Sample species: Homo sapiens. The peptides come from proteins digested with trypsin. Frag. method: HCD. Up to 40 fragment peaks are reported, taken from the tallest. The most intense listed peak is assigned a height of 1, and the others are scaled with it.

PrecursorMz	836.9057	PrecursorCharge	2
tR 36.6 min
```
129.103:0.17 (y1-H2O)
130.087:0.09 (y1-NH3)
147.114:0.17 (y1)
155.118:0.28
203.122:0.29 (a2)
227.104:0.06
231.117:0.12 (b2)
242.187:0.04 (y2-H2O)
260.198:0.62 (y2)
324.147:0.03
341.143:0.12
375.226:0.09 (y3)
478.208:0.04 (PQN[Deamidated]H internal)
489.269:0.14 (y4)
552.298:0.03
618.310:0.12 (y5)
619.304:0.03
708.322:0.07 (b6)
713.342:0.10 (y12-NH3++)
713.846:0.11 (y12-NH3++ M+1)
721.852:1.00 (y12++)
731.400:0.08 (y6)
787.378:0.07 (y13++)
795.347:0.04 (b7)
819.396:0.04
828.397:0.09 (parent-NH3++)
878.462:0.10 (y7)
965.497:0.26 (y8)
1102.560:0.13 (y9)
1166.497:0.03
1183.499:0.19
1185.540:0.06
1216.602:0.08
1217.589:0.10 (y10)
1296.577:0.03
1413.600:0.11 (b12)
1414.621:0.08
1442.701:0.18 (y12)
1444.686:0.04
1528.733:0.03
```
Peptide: VMPQN[Deamidated]HSFLENDLK
Certainty: 0.55
Could also be: VMPQ[Deamidated]NHSFLENDLK, probability 0.45
Too few site-determining ions to place the modification firmly.
Protein's organism: Homo sapiens